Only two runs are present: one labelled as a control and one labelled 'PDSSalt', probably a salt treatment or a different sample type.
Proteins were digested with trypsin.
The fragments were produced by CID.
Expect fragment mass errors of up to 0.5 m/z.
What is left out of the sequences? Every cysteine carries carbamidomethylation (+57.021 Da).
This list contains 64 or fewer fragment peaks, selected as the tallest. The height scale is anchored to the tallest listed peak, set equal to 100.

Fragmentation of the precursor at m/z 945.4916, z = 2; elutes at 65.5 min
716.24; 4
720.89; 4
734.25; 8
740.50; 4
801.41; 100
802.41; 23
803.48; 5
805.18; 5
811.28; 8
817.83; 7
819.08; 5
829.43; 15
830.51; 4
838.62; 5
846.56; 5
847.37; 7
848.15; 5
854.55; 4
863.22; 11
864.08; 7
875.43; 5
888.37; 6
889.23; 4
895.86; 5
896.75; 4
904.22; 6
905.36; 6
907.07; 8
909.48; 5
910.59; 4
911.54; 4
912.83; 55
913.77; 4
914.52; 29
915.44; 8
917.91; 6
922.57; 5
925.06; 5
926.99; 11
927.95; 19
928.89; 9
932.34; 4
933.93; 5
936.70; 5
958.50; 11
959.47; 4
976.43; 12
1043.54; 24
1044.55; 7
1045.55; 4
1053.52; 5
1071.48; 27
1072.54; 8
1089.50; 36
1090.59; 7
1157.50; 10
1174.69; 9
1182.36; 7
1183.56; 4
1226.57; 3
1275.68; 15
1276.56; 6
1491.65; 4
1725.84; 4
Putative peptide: TILASETMEIPEEVTVK
Reliability: good
Calculated mass: 1888.9703 Da; Mass error: -0.9 ppm; Matched intensity: 56%; Bonds covered: 6 of 16; Neutral mass: 1888.969 Da
Peak assignments:
716.24; 4 (b7)
720.89; 4 (?)
734.25; 8 (?)
740.50; 4 (?)
801.41; 100 (y7)
802.41; 23 (y7 M+1)
803.48; 5 (?)
805.18; 5 (?)
811.28; 8 (?)
817.83; 7 (?)
819.08; 5 (?)
829.43; 15 (b8-H2O)
830.51; 4 (b8-H2O M+1)
838.62; 5 (?)
846.56; 5 (?)
847.37; 7 (b8)
848.15; 5 (?)
854.55; 4 (?)
863.22; 11 (?)
864.08; 7 (?)
875.43; 5 (?)
888.37; 6 (?)
889.23; 4 (?)
895.86; 5 (?)
896.75; 4 (?)
904.22; 6 (?)
905.36; 6 (?)
907.07; 8 (?)
909.48; 5 (?)
910.59; 4 (?)
911.54; 4 (?)
912.83; 55 (?)
913.77; 4 (?)
914.52; 29 (y8)
915.44; 8 (y8 M+1)
917.91; 6 (?)
922.57; 5 (?)
925.06; 5 (?)
926.99; 11 (?)
927.95; 19 (?)
928.89; 9 (?)
932.34; 4 (?)
933.93; 5 (?)
936.70; 5 (?)
958.50; 11 (b9-H2O)
959.47; 4 (b9-H2O M+1)
976.43; 12 (b9)
1043.54; 24 (y9)
1044.55; 7 (y9 M+1)
1045.55; 4 (?)
1053.52; 5 (?)
1071.48; 27 (b10-H2O)
1072.54; 8 (b10-H2O M+1)
1089.50; 36 (b10)
1090.59; 7 (b10 M+1)
1157.50; 10 (y10-NH3)
1174.69; 9 (y10)
1182.36; 7 (?)
1183.56; 4 (?)
1226.57; 3 (?)
1275.68; 15 (y11)
1276.56; 6 (y11 M+1)
1491.65; 4 (y13)
1725.84; 4 (b16-H2O)